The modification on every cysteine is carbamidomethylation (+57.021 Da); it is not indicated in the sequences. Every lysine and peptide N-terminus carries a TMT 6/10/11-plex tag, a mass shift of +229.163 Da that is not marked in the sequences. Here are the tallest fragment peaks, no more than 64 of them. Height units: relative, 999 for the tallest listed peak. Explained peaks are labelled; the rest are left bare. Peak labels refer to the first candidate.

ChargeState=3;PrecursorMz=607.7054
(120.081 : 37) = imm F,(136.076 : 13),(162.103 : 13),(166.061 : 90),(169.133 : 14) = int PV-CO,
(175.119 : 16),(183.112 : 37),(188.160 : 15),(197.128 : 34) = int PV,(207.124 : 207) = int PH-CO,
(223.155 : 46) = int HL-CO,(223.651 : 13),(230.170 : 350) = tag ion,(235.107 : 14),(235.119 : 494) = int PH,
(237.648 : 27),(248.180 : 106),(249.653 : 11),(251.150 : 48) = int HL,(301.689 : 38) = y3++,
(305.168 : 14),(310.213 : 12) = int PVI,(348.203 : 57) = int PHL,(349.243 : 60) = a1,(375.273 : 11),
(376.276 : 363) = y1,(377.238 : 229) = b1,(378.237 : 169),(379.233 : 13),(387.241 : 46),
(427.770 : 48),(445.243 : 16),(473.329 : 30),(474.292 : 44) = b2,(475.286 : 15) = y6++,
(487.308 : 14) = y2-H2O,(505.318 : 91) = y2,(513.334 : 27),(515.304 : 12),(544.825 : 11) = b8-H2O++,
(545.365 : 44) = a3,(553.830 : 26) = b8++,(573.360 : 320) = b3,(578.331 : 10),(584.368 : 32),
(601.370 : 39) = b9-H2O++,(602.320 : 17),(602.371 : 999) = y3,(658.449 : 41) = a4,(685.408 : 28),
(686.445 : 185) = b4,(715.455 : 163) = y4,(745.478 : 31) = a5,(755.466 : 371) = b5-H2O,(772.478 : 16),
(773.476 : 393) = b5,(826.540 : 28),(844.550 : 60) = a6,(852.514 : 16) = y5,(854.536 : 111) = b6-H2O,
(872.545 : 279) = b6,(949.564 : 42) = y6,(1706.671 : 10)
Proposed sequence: FPVISVPHLPEK
Posterior probability: 0.99
PTMs: only the fixed ones
Theoretical neutral mass: 1820.0966 Da
Explained intensity: 86%
Bonds covered: 11 of 11
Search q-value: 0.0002
Organism: Homo sapiens
Stretches of unproven order: none

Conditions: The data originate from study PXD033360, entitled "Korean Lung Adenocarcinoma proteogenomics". Sample from Homo sapiens. Conditions of this sample: material: lung tissue; clinical group: never-smoker lung adenocarcinoma without EGFR or ALK alteration; extract: tryptic peptides, high-pH reversed-phase fraction, global proteome; fraction: 1. The proteins underwent trypsin digestion. Instrument and fragmentation method: Q Exactive, HCD.